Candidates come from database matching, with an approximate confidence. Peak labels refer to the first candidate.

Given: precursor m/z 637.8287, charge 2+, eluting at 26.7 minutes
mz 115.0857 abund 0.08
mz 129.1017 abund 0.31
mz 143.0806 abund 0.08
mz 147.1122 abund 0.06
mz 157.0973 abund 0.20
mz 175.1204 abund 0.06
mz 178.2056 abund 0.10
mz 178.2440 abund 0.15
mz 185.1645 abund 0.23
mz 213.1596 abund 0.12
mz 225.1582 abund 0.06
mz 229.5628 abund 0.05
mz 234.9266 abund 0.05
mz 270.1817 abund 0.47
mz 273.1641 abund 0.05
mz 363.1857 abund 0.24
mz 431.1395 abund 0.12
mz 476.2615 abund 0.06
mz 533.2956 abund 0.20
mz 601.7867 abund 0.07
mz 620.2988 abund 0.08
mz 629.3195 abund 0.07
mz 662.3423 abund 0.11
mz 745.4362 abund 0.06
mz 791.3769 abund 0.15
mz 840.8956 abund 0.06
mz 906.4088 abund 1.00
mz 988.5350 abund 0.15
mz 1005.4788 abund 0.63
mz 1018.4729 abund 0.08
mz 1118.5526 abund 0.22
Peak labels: y8 at 906.41 | y9 at 1005.48 | b3 at 270.18 | a2 at 129.10 | y3 at 363.19 | internal-VL-CO at 185.16 | y10 at 1118.55 | b2 at 157.10 | y5 at 533.30 | y7 at 791.38 | internal-DEEG at 431.14 | internal-VL at 213.16 | y6 at 662.34 | parent-NH3(2+) at 629.32 | y1 at 147.11
ID: GVLVDEEGITDK (0.99)
PTMs: none; Formula: C54H91N13O22; Theoretical neutral mass: 1273.6402 Da; Mass error: +2.1 ppm; Intensity explained: 77%; Bond coverage: 8 of 11; Precursor neutral mass: 1273.643 Da

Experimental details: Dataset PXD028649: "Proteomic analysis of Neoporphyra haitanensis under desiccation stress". Species sampled: Pyropia haitanensis. The study asks how the intertidal red alga Neoporphyra haitanensis responds at the protein level to desiccation and rehydration cycling. Thalli were air-dried to set relative water contents and then rehydrated. These runs compare fully hydrated thalli with thalli dried to 5% relative water content, using label-free proteomics. Conditions of this sample: material: thalli; treatment: desiccation to 5% relative water content. The protease used was trypsin. MS2 spectra: HCD, acquired on Orbitrap Fusion Lumos.